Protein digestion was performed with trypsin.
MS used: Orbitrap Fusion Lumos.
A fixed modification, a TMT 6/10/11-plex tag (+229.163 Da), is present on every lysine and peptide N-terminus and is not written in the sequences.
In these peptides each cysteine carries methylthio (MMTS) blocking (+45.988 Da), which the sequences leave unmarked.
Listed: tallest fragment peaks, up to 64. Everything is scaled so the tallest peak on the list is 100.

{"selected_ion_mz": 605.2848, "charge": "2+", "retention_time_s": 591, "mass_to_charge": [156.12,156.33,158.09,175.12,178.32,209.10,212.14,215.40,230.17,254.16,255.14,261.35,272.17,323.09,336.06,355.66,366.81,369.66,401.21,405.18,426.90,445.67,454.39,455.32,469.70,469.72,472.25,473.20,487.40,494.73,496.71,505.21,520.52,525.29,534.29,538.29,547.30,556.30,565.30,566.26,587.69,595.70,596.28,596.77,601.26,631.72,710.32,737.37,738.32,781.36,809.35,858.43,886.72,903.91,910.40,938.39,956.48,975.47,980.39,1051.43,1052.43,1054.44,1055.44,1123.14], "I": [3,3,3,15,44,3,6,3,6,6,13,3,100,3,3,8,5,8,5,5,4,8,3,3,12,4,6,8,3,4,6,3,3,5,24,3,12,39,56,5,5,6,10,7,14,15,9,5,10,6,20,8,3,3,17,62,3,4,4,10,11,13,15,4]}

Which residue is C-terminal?
R (arginine).

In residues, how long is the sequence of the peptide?
Its length is 7 residues.

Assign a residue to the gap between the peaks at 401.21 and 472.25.
The interval measures 71.04 and matches alanine (A), residue mass 71.04.

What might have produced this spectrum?
- Y[Phospho]QHAEPR: secure, 99%

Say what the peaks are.
- 175.12: y1+
- 272.17: y2+
- 401.21: y3+
- 472.25: y4+
- 737.37: y6+
- 473.20: b1+
- 601.26: b2+
- 738.32: b3+
- 809.35: b4+
- 405.18: b4++
- 938.39: b5+
- 469.70: b5++
- 158.09: y1-NH3+
- 254.16: y2-H2O+
- 255.14: y2-NH3+
- 710.32: a3+
- 781.36: a4+
- 910.40: a5+
- 556.30: parent-H3PO4++
- 596.28: parent-H2O++
- 596.77: parent-NH3++
- 209.10: internal HA
- 230.17: cleaved tag

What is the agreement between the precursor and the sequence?
The theoretical value, m/z 605.2844, yields a relative error of +0.7 ppm.

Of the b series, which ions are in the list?
b1, b2, b3, b4 and b5.

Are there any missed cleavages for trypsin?
None were missed.